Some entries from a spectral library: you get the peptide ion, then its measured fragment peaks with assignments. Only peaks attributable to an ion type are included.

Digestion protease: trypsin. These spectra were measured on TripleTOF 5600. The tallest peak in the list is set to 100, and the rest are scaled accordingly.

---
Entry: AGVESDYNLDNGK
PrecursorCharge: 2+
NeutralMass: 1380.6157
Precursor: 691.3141
mz_values: [228.131, 433.199, 546.282, 938.409, 1025.446, 1136.464, 1154.494]
intensity_values: [44.85, 49.27, 29.56, 39.42, 100.00, 39.69, 60.48]
ion: ["b3", "y4", "y5", "y8", "y9", "y10-H2O", "y10"]
Estimated probability: 0.99

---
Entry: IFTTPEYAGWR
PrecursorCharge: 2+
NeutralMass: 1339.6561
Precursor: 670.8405
mz_values: [175.120, 233.165, 261.164, 300.155, 344.169, 481.242, 489.260, 652.331, 781.367, 878.413, 979.462, 1080.517]
intensity_values: [11.28, 35.06, 11.28, 36.45, 11.15, 9.94, 18.84, 23.61, 18.74, 100.00, 20.08, 54.39]
ion: ["y1", "a2", "b2", "int. TTP", "y2-NH3", "y8-H2O++", "y4", "y5", "y6", "y7", "y8", "y9"]
Estimated probability: 0.85

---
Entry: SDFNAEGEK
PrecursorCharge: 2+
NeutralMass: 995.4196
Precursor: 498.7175
mz_values: [120.081, 203.070, 333.180, 462.212, 490.210, 533.259, 647.294, 777.340, 794.365, 909.386]
intensity_values: [9.52, 14.04, 31.67, 14.20, 9.95, 47.90, 63.48, 7.83, 100.00, 15.76]
ion: ["immonium F", "b2", "y3", "y4", "p-NH3++", "y5", "y6", "y7-NH3", "y7", "y8"]
Estimated probability: 0.99

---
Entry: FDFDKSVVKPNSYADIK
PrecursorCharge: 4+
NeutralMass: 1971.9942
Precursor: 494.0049
mz_values: [120.080, 129.100, 136.074, 147.110, 235.106, 260.195, 263.102, 609.323, 617.345, 648.264, 696.351, 791.398, 907.453, 938.467]
intensity_values: [100.00, 45.51, 12.83, 18.43, 32.30, 59.18, 26.83, 9.10, 7.17, 33.47, 10.55, 6.82, 51.86, 11.38]
ion: ["immonium F", "y1-H2O", "immonium Y", "y1", "a2", "y2", "b2", "y5", "y11++", "int. PNSYAD", "y6", "b14-NH3++", "y8", "b8"]
Estimated probability: 0.99